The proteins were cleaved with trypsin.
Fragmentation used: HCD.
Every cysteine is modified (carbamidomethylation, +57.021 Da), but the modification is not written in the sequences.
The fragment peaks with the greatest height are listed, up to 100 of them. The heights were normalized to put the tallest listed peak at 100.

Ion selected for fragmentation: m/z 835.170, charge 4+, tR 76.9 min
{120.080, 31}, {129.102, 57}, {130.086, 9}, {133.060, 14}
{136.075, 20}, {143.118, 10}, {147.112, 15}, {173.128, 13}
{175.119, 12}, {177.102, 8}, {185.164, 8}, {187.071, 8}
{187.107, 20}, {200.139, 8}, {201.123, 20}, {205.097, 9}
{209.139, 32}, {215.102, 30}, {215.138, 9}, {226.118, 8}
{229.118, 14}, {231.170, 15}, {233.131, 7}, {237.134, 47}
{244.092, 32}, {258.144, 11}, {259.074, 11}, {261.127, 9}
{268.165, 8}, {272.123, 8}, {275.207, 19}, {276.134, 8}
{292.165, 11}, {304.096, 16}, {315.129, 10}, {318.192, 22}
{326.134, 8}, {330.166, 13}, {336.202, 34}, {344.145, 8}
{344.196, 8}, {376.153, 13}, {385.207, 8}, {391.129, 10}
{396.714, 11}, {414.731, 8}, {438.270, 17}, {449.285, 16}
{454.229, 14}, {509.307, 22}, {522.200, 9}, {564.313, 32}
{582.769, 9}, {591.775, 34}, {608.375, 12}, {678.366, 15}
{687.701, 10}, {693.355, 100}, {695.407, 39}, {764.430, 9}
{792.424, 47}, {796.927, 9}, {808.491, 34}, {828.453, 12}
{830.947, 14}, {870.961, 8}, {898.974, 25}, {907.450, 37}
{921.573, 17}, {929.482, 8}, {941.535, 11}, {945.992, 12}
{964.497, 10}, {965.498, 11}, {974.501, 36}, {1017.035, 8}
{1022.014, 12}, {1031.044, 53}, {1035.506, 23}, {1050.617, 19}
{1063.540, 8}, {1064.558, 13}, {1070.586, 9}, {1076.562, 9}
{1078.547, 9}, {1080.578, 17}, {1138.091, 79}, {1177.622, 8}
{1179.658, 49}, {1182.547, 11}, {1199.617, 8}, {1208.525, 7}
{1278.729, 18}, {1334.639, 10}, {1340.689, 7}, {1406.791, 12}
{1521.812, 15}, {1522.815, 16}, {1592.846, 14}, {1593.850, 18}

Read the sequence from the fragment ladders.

For precursor m/z 835.170 and charge 4+: neutral mass 3336.651 Da.

y-ion series, C-terminus onward, starting at 19.018 (water plus a proton):
y1 147.112: +128.094 = K
y2 275.207: +128.095 = K
y3 438.270: +163.063 = Y
y4 509.307: +71.037 = A
y5 608.375: +99.068 = V
y6 695.407: +87.032 = S
y7 808.491: +113.084 = L/I
y8 921.573: +113.082 = L/I
y9 1050.617: +129.044 = E
y10 1179.658: +129.041 = E
y11 1278.729: +99.071 = V
y12 1406.791: +128.062 = Q
y13 1521.812: +115.021 = D
y14 1592.846: +71.034 = A
Going from the last y ion to the whole peptide (MH+): 1744.81 = a stretch of undetermined residues

b series | from N-terminus | start H+ (1.007):
b2 237.134: +236.127 = possibly H + V
b3 336.202: +99.068 = V
b4 449.285: +113.083 = L/I
b5 564.313: +115.028 = D
b6 693.355: +129.042 = E
b7 792.424: +99.069 = V
b8 907.450: +115.026 = D
b9 1035.506: +128.056 = Q
b10 1182.547: +147.041 = M(+15.99)

Joining the ladders at b 1182.547 and y 1592.846: 563.27 = a stretch of undetermined residues

Together the steps give <gap 236.127>VLDEVDQM[+15.9949]<gap 563.27>ADQVEELLSVAYKK, with each open stretch written as its mass. Leu and Ile weigh the same, so both are written L.

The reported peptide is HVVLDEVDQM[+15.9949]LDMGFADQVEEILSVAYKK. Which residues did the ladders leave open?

HV weighs 236.127, for the gap of 236.127.
LDMGF weighs 563.241, for the gap of 563.27.
Its calculated mass is 3336.626 Da, and the precursor gives 3336.651.

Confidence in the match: very strong
Fragment matches:
* 120.080 = immonium F
* 129.102 = y1-H2O
* 130.086 = y1-NH3
* 136.075 = immonium Y
* 147.112 = y1
* 173.128 = internal LS-CO
* 177.102 = internal GF-CO
* 187.071 = internal AD
* 187.107 = internal SV
* 201.123 = internal LS
* 205.097 = internal GF
* 209.139 = a2
* 215.102 = internal VD
* 229.118 = internal LD
* 233.131 = internal M[+15.9949]L-CO
* 237.134 = b2
* 244.092 = internal DQ
* 258.144 = internal SVA
* 261.127 = internal M[+15.9949]L
* 275.207 = y2
* 276.134 = internal GFA
* 292.165 = internal YK
* 304.096 = internal DMG
* 315.129 = internal ADQ
* 318.192 = b3-H2O
* 326.134 = internal DEV-H2O
* 336.202 = b3
* 344.145 = internal DEV
* 376.153 = internal M[+15.9949]LD
* 391.129 = internal DQM[+15.9949]
* 396.714 = b7²⁺
* 438.270 = y3
* 449.285 = b4
* 454.229 = b8²⁺
* 509.307 = y4
* 564.313 = b5
* 582.769 = b10-H2O²⁺
* 591.775 = b10²⁺
* 608.375 = y5
* 693.355 = b6
* 695.407 = y6
* 764.430 = a7
* 792.424 = b7
* 796.927 = y14²⁺
* 808.491 = y7
* 898.974 = y16²⁺
* 907.450 = b8
* 921.573 = y8
* 964.497 = y17²⁺
* 1022.014 = y18²⁺
* 1035.506 = b9
* 1050.617 = y9
* 1078.547 = y19²⁺
* 1179.658 = y10
* 1182.547 = b10
* 1278.729 = y11
* 1406.791 = y12
* 1521.812 = y13
* 1522.815 = y13 13C
* 1592.846 = y14
* 1593.850 = y14 13C